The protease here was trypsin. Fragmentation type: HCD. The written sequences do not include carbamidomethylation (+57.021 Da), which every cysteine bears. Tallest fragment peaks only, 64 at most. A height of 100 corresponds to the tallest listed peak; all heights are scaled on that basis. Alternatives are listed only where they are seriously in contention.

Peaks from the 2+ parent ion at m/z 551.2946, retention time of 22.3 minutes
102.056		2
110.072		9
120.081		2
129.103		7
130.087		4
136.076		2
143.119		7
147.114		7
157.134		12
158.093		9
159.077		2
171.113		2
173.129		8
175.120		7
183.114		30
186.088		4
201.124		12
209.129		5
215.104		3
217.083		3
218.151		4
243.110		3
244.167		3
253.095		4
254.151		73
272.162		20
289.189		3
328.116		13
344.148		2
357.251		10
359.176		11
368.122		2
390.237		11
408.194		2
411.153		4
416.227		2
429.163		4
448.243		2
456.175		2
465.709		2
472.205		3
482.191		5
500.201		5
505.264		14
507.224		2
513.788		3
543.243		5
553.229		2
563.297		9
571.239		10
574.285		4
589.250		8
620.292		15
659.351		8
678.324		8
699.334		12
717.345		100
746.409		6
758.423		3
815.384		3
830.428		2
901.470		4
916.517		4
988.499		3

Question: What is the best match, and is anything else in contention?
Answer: LSAIPN(+0.98)DTAAK
P(correct): 99%

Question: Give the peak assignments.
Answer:
| m/z | ion |
|---|---|
| 147.114 | y1 |
| 218.151 | y2 |
| 289.189 | y3 |
| 390.237 | y4 |
| 505.264 | y5 |
| 620.292 | y6 |
| 717.345 | y7 |
| 359.176 | y7++ |
| 830.428 | y8 |
| 901.470 | y9 |
| 988.499 | y10 |
| 201.124 | b2 |
| 272.162 | b3 |
| 129.103 | y1-H2O |
| 130.087 | y1-NH3 |
| 699.334 | y7-H2O |
| 183.114 | b2-H2O |
| 254.151 | b3-H2O |
| 173.129 | a2 |
| 244.167 | a3 |
| 159.077 | SA internal |
| 217.083 | DT internal |
| 328.116 | PN(+0.98)D internal |
| 429.163 | PN(+0.98)DT internal |
| 500.201 | PN(+0.98)DTA internal |
| 571.239 | PN(+0.98)DTAA internal |

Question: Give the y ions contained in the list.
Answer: y1, y2, y3, y4, y5, y6, y7, y8, y9 and y10.

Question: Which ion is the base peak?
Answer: m/z 717.345, ion y7, the last 7 residues (PNDTAAK), charge 1+.

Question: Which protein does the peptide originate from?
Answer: Laminin subunit alpha-2 (LAMA2, P24043), residues 2023 to 2033.